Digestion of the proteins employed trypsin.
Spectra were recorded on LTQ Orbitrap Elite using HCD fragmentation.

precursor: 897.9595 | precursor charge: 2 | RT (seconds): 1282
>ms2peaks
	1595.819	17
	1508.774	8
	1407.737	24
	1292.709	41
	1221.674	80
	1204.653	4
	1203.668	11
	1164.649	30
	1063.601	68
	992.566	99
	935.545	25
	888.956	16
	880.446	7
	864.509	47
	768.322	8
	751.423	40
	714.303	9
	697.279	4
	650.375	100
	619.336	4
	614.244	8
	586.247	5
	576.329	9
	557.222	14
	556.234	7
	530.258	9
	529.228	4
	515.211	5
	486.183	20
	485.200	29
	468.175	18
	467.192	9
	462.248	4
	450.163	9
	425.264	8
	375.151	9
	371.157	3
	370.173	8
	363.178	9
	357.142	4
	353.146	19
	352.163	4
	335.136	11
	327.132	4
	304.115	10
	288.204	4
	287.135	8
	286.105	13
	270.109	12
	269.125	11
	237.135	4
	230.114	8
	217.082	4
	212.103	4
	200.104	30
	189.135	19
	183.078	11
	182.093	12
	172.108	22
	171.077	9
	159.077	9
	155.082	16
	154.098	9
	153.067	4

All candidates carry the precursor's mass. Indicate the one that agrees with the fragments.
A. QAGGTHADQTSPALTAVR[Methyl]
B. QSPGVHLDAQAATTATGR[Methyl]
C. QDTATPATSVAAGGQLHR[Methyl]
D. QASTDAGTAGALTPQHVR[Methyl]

Result: D, QASTDAGTAGALTPQHVR[Methyl].

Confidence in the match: fairly confident, 90%
Marked peaks: 159.077 (int(AS)) | 172.108 (a_2) | 182.093 (b_2-H2O) | 183.078 (b_2-NH3) | 189.135 (y_1) | 200.104 (b_2) | 212.103 (int(AGT-H2O)) | 217.082 (int(TD)) | 230.114 (int(AGT)) | 237.135 (int(HV)) | 269.125 (b_3-H2O) | 270.109 (b_3-NH3) | 286.105 (int(STD-H2O)) | 287.135 (b_3) | 288.204 (y_2) | 304.115 (int(STD)) | 363.178 (int(PQH)) | 370.173 (b_4-H2O) | 371.157 (b_4-NH3) | 375.151 (int(ASTD)) | 425.264 (y_3) | 462.248 (int(PQHV)) | 485.200 (b_5-H2O) | 486.183 (b_5-NH3) | 556.234 (b_6-H2O) | 557.222 (b_6-NH3) | 614.244 (b_7-NH3) | 650.375 (y_5) | 714.303 (b_8-H2O) | 751.423 (y_6) | 864.509 (y_7) | 888.956 (prec-H2O++) | 935.545 (y_8) | 992.566 (y_9) | 1063.601 (y_10) | 1164.649 (y_11) | 1203.668 (y_12-H2O) | 1204.653 (y_12-NH3) | 1221.674 (y_12) | 1292.709 (y_13) | 1407.737 (y_14) | 1508.774 (y_15) | 1595.819 (y_16)